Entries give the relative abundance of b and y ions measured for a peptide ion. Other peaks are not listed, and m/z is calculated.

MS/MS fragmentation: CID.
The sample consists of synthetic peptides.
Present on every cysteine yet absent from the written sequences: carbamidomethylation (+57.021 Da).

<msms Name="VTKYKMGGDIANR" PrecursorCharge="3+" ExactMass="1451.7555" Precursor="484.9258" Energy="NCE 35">
<productMz>175.119 201.123 289.162 329.218 360.199 376.212 417.200 473.283 490.747 492.282 547.289 562.779 588.310 620.377 626.827 639.829 645.331 677.351 702.353 833.393 961.488</productMz>
<h>3.0 6.0 2.0 2.0 14.0 2.0 3.0 19.0 2.0 2.0 5.0 33.0 16.0 2.0 100.0 10.0 4.0 35.0 9.0 9.0 1.0</h>
<assignment>"y1" "b2" "y2" "b3" "y3" "b6^2" "y8^2" "y4" "b9^2" "b4" "b10^2" "y10^2" "y5" "b5" "y11^2" "b12^2" "y6" "y12^2" "y7" "y8" "y9"</assignment>
</msms>

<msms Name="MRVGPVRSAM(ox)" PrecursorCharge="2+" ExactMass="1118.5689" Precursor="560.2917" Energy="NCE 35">
<productMz>166.053 237.090 271.149 288.149 320.684 324.122 338.676 367.187 387.217 398.734 416.721 442.250 444.239 477.769 480.223 494.771 541.292 640.360 676.345 733.366 796.461 832.435 883.493 954.530</productMz>
<h>15.1 6.1 22.7 24.2 3.0 6.1 6.1 4.5 7.6 33.3 7.6 30.3 12.1 100.0 10.6 22.7 4.5 24.2 12.1 24.2 3.0 43.9 3.0 28.8</h>
<assignment>"y1" "y2" "b5^2" "b2" "b6^2" "y3" "y6^2" "y7^2" "b3" "b7^2" "y8^2" "b8^2" "b4" "b9^2" "y4" "y9^2" "b5" "b6" "y6" "y7" "b7" "y8" "b8" "b9"</assignment>
</msms>

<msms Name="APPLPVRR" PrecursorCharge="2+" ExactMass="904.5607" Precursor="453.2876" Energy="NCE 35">
<productMz>169.097 175.119 264.174 266.150 320.716 331.220 366.232 369.243 379.234 417.769 430.288 476.287 527.341 575.355 640.425 731.456 737.478</productMz>
<h>15.0 33.0 7.0 17.0 2.0 3.0 2.0 43.0 22.0 100.0 4.0 2.0 56.0 3.0 19.0 21.0 53.0</h>
<assignment>"b2" "y1" "y4^2" "b3" "y5^2" "y2" "b7^2" "y6^2" "b4" "y7^2" "y3" "b5" "y4" "b6" "y5" "b7" "y6"</assignment>
</msms>

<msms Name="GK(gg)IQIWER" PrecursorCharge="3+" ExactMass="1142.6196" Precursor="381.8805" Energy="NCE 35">
<productMz>175.119 207.129 245.624 271.158 300.167 302.166 304.162 327.700 366.195 413.251 420.740 422.737 485.261 490.241 541.309 543.806 603.325 654.393 731.383</productMz>
<h>4.0 3.0 29.0 29.0 17.0 22.0 27.0 38.0 16.0 14.0 17.0 22.0 3.0 100.0 49.0 4.0 42.0 14.0 1.0</h>
<assignment>"y1" "b3^2" "y3^2" "b4^2" "b2" "y4^2" "y2" "b5^2" "y5^2" "b3" "b6^2" "y6^2" "b7^2" "y3" "b4" "y7^2" "y4" "b5" "y5"</assignment>
</msms>

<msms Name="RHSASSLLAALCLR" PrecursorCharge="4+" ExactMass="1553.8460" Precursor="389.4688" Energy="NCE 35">
<productMz>147.587 175.119 191.103 224.620 270.138 281.163 284.828 288.203 308.507 316.681 332.186 352.200 370.196 381.199 408.742 423.224 426.738 448.234 460.919 462.257 497.775 554.317 561.318 632.355 634.332 703.392 739.385</productMz>
<h>1.0 4.0 2.0 6.0 1.0 24.0 5.0 9.0 24.0 27.0 53.0 20.0 57.0 6.0 1.0 6.0 47.0 56.0 4.0 80.0 100.0 5.0 28.0 12.0 3.0 4.0 3.0</h>
<assignment>"b2^2" "y1" "b3^2" "y3^2" "b5^2" "y4^2" "b8^3" "y2" "b9^3" "y5^2" "b10^3" "y6^2" "b7^2" "b3" "y7^2" "b12^3" "b8^2" "y3" "b13^3" "b9^2" "b10^2" "b11^2" "y4" "y5" "b12^2" "y6" "b7"</assignment>
</msms>

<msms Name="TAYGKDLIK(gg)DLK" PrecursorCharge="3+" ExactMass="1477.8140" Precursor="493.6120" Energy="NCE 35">
<productMz>173.092 260.197 261.140 375.224 422.269 572.340 610.320 617.362 636.299 653.872 689.390 749.383 862.467</productMz>
<h>5.0 7.0 1.0 2.0 2.0 8.0 12.0 6.0 1.0 100.0 4.0 2.0 2.0</h>
<assignment>"b2" "y2" "b5^2" "y3" "y6^2" "y9^2" "b10^2" "y4" "b6" "y10^2" "y11^2" "b7" "b8"</assignment>
</msms>

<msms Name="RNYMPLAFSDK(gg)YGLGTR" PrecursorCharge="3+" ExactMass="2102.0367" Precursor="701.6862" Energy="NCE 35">
<productMz>217.611 271.151 276.167 283.131 331.658 333.188 333.682 388.200 423.718 434.215 446.272 454.751 497.252 503.294 512.265 540.768 555.781 565.255 598.282 629.315 662.308 664.833 666.357 719.351 721.375 769.902 775.392 800.882 829.393 835.422 846.429 885.935 908.495 914.446 916.954 964.970 973.975 993.497 1023.522 1080.530 1110.554 1195.556 1257.622 1328.659</productMz>
<h>1.0 4.0 7.0 2.0 15.0 30.0 7.0 40.0 13.0 7.0 24.0 28.0 7.0 95.0 13.0 9.0 51.0 81.0 6.0 38.0 9.0 37.0 100.0 8.0 5.0 16.0 46.0 21.0 11.0 11.0 98.0 19.0 20.0 6.0 7.0 10.0 5.0 51.0 16.0 17.0 35.0 14.0 14.0 3.0</h>
<assignment>"b3^2" "b2" "y2" "b4^2" "b5^2" "y3" "y6^2" "b6^2" "b7^2" "b3" "y4" "y7^2" "b8^2" "y5" "y8^2" "b9^2" "y9^2" "b4" "b10^2" "y10^2" "b5" "y11^2" "y6" "b11^2" "y12^2" "y13^2" "b6" "b12^2" "b13^2" "y14^2" "b7" "b14^2" "y7" "b15^2" "y15^2" "b16^2" "y16^2" "b8" "y8" "b9" "y9" "b10" "y10" "y11"</assignment>
</msms>